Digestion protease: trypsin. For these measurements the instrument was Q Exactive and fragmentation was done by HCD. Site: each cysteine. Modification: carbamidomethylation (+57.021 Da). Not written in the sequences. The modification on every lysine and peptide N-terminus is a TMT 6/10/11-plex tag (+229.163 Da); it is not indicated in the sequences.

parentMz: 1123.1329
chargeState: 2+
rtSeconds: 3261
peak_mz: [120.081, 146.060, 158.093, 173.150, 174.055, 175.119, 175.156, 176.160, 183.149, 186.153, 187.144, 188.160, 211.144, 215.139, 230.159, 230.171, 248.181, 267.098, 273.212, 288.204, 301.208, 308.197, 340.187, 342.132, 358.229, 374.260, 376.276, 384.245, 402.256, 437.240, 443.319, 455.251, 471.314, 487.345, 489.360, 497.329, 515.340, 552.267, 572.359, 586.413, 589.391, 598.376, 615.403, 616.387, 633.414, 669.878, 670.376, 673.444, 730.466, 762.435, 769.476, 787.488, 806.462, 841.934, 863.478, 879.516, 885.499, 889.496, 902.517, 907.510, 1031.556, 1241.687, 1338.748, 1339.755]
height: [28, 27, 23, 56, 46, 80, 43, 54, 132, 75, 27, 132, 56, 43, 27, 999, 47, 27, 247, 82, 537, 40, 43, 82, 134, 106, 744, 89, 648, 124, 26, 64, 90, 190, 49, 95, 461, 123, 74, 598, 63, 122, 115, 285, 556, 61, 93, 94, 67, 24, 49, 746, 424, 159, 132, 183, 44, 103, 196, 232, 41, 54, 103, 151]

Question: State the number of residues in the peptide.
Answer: The peptide is 17 residues long.

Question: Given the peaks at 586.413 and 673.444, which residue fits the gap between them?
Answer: Here the gap is 87.031, a match for serine (S) with its residue mass of 87.032.

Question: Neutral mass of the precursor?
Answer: From (m/z − 1.00728) × 2 we get 2244.251 Da.

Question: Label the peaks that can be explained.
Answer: 376.276 = y1 +K, 489.360 = y2 +I, 586.413 = y3 +P, 673.444 = y4 +S, 730.466 = y5 +G, 787.488 = y6 +G, 902.517 = y7 +D, 1031.556 = y8 +E, 1241.687 = y10 +PL, 1338.748 = y11 +P, 669.878 = y11²⁺, 301.208 = b1 +A, 402.256 = b2 +T, 515.340 = b3 +L, 616.387 = b4 +T, 806.462 = b5 +W[+3.9949], 907.510 = b6 +T, 769.476 = y6-H2O, 384.245 = b2-H2O, 497.329 = b3-H2O, 598.376 = b4-H2O, 889.496 = b6-H2O, 273.212 = a1, 374.260 = a2, 487.345 = a3, 879.516 = a6, 183.149 = internal PL-CO, 187.144 = internal TL-CO, 211.144 = internal PL, 215.139 = internal TL, 308.197 = internal PPL, 340.187 = internal PLE, 437.240 = internal PPLE, 552.267 = internal PPLED, 230.171 = whole tag, 670.376 = y11²⁺ isotope, 1339.755 = y11 isotope

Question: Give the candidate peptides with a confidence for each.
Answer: ATLTW[+3.9949]TPPLEDGGSPIK (confidence 0.90)